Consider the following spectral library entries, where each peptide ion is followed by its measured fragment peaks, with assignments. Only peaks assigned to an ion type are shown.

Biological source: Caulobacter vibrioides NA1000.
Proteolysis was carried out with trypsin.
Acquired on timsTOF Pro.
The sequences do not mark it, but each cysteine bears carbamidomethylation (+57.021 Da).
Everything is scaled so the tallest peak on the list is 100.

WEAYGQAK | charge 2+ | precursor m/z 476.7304
  218.147/5 "y2+"
  257.122/4 "int. GQA"
  316.127/8 "b2+"
  329.180/4 "y3-NH3+"
  346.203/5 "y3+"
  349.149/7 "int. YGQ"
  403.231/17 "y4+"
  420.185/5 "int. AYGQ"
  468.218/5 "parent-NH3++"
  566.295/27 "y5+"
  607.245/4 "b5+"
  637.331/100 "y6+"
  748.361/19 "y7-H2O+"
  766.370/49 "y7+"
Reliability: confident, 99%

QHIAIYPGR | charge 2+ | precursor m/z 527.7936
  248.114/25 "b2-H2O+"
  249.097/43 "b2-NH3+"
  312.167/17 "y3-NH3+"
  329.193/27 "y3+"
  361.199/5 "b3-H2O+"
  362.182/7 "b3-NH3+"
  379.209/2 "b3+"
  432.236/8 "b4-H2O+"
  433.218/15 "b4-NH3+"
  445.242/4 "int. AIYP"
  475.232/5 "y4-NH3+"
  492.256/42 "y4+"
  546.306/6 "b5-NH3+"
  605.340/22 "y5+"
  676.376/100 "y6+"
  708.374/3 "b6-H2O+"
  789.463/55 "y7+"
  926.512/12 "y8+"
Reliability: confident, 99%